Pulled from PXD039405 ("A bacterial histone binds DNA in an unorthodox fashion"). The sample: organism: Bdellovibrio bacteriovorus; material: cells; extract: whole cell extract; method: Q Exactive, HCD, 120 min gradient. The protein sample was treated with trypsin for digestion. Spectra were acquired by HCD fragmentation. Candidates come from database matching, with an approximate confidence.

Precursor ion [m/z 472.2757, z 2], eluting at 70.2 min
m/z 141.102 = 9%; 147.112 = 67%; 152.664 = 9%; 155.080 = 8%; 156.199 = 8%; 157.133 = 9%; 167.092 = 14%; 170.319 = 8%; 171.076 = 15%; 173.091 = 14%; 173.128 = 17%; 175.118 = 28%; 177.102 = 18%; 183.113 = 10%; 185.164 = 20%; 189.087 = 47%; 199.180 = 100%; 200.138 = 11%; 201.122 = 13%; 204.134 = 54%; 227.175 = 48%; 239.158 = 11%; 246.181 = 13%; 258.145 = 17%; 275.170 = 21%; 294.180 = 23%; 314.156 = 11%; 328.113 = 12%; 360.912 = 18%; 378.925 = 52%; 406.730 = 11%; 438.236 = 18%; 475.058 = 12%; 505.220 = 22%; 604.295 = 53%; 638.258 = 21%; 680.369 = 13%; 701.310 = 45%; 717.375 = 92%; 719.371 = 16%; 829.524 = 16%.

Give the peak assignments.
147.11 -> y1 +K, 275.17 -> y2 +Q, 505.22 -> y4 +DD, 604.30 -> y5 +V, 717.38 -> y6 +I, 227.18 -> b2 +IL, 258.15 -> y2-NH3, 406.73 -> y7-H2O²⁺, 199.18 -> a2

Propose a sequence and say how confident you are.
ILIVDDQK, 98%

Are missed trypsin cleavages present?
Count: 0.